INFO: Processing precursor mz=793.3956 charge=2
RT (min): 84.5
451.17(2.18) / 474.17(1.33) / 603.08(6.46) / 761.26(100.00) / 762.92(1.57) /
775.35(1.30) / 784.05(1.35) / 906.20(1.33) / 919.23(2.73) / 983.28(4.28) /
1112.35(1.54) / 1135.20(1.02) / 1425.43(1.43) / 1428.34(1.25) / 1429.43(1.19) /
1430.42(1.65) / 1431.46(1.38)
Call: [TMTpro]-M[Oxidation]VETSDEWIR
P(correct): 0.90
Close rivals: none in contention
Molecular formula: C62[13C]7H109N15[15N]2O23S
Monoisotopic mass: 1584.7778 Da
Mass error: -0.8 ppm
Intensity explained: 10%
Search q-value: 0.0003
Neutral mass: 1584.777 Da
What each peak is:
y3	474.17
y4	603.08
b6	983.28
b7	1112.35

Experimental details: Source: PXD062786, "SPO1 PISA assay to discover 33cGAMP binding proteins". Species: Bacillus phage SPO1. Infected lysate plus ligand (200 µM) heated 48–58 °C; soluble fraction reduced, alkylated, precipitated, trypsin/LysC digested, TMTpro 16-plex labelled, pooled, high-pH fractionated (6); Orbitrap Eclipse with FAIMS, 180-min nanoLC, SPS-MS3 quantification. Sample details: material: phage-infected cell lysate; extract: soluble protein after heat treatment (PISA); multiplexed conditions: buffer control, 3′3′-cGAMP 200 µM, 3′3′-cGG 200 µM; heat gradient 48–58 °C. Proteolysis: trypsin. Instrument: Orbitrap Eclipse (fragmentation by CID). Fragment m/z values are accurate only to about 0.5.